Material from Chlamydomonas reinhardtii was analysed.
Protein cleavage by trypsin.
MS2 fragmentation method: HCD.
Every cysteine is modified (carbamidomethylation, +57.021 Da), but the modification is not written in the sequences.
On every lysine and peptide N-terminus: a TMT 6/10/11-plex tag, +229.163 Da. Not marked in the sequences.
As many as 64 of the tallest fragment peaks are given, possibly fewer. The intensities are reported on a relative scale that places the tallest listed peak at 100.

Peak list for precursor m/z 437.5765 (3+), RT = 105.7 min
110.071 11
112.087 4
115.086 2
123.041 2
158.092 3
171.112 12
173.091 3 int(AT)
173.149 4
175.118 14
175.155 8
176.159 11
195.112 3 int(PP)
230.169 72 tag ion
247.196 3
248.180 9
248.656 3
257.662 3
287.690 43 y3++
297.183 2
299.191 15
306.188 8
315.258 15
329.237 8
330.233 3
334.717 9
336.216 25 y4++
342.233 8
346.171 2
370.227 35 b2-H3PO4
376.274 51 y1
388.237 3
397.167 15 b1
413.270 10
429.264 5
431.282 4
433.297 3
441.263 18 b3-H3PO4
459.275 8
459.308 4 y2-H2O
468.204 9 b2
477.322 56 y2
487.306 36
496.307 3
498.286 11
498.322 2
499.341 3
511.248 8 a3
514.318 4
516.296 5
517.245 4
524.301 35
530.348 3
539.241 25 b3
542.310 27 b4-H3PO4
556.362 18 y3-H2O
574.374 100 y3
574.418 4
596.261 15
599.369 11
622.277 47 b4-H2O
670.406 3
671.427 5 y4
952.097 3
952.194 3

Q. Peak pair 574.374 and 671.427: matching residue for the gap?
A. The spacing of 97.053 matches proline (P), whose residue mass is 97.053.

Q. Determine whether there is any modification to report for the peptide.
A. Yes, it has phosphorylation on S1.

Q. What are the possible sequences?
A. S(ph)AATPPTK (prob. 99%)

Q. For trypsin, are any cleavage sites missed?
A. Zero missed sites.

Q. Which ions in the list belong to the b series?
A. b1, b2 and b3.

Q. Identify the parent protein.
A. Uncharacterized protein (CHLRE_10g450450v5, A0A2K3DB52), residues 345 to 352.

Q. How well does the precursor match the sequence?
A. m/z calculated: 437.5756. Resulting error: +2.1 ppm.